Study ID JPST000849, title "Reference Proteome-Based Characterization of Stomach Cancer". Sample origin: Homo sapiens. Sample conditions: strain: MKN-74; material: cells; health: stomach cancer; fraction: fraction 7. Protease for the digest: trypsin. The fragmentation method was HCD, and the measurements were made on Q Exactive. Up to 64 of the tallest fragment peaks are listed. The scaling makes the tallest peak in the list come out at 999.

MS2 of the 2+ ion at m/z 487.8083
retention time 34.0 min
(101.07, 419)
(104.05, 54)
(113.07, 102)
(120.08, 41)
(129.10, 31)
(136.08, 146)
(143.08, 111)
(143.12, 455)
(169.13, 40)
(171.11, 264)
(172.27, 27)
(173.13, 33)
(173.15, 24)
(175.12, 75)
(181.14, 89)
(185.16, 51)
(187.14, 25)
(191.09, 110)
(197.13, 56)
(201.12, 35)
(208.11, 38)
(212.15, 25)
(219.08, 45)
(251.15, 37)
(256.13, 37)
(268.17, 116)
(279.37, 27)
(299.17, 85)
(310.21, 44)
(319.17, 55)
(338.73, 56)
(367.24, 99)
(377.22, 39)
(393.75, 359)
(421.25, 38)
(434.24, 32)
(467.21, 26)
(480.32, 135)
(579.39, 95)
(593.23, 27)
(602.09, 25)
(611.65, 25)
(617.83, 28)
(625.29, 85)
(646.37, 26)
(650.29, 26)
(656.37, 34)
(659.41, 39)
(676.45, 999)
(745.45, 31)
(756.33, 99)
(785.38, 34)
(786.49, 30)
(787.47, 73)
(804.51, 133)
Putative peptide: AVQPVLVSR(+6)
Confidence: 99%
Mods: a heavy SILAC label on R9
Chemical formula: C37[13C]6H77N13O12
Theoretical neutral mass: 973.6016 Da
Share of listed intensity explained: 68%
Bonds covered: 7 of 8
Source protein: Lysophosphatidylcholine acyltransferase 2 (LPCAT2, Q7L5N7)
Precursor neutral mass: 973.602 Da
Stretches of unproven order: A1-V2
Peak identities: 101.07 imm. Q, 143.12 a2, 169.13 int. PV-CO, 171.11 b2, 181.14 y1, 197.13 int. PV, 251.15 y2-NH3, 268.17 y2, 299.17 b3, 310.21 int. PVL, 338.73 y6 2+, 367.24 y3, 393.75 y7-H2O 2+, 480.32 y4, 579.39 y5, 659.41 y6-NH3, 676.45 y6, 786.49 y7-H2O, 787.47 y7-NH3, 804.51 y7